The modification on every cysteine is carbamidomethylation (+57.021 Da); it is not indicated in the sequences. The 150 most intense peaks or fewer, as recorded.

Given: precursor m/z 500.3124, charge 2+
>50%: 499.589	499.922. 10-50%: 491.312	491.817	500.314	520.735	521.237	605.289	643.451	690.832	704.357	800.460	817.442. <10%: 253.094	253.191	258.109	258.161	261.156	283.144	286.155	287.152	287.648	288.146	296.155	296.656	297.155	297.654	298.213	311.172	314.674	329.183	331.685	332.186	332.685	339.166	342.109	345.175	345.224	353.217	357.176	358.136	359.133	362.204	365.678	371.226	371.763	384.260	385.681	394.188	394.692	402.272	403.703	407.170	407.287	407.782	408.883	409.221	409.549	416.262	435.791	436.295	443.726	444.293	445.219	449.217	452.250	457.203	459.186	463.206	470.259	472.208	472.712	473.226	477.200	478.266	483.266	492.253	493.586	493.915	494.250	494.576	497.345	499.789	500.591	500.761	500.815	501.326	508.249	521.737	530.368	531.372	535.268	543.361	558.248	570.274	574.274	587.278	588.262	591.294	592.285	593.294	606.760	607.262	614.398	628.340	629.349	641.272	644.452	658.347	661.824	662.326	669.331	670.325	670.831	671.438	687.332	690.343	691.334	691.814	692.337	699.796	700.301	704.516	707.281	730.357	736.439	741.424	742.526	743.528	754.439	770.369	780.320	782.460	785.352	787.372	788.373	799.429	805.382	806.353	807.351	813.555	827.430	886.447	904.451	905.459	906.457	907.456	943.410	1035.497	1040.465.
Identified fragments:
b3	258.109
a4	329.183
b4-H2O	339.166
b4	357.176
y7++	371.763
y4-H2O	384.260
y4	402.272
y8++	407.287
y9++	435.791
y9++ isotope	436.295
b5-H2O	452.250
b5	470.259
p-H2O++	491.312
p-H2O++ isotope	491.817
p++	500.314
p++ isotope	500.815
y5	530.368
y5 isotope	531.372
y6	643.451
y6 isotope	644.452
b8-H2O	736.439
y7	742.526
y7 isotope	743.528
b8	754.439
y8	813.555
Interpretation: EGAVLKGVVK
Posterior probability: 0.99
Modifications: none | Theoretical neutral mass: 998.6124 Da | Protein match: Small ribosomal subunit protein bS1 (rpsA, Q1D5U8) | Measured neutral mass: 998.610 Da | Stretches of unproven order: G7-V8, V9-K10
Apparently also in the isolation window: VWGDPHVDESDGGK [z=3] - y3 261.156, b2 286.155, y7 707.281, y8 806.353, y9 943.410, y10 1040.465

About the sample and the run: Species: Myxococcus xanthus DK 1622. Recorded for this sample: strain: DK1622 background; material: cells. Proteins were cut into peptides with trypsin. Run on Orbitrap Exploris 480, fragmented with HCD.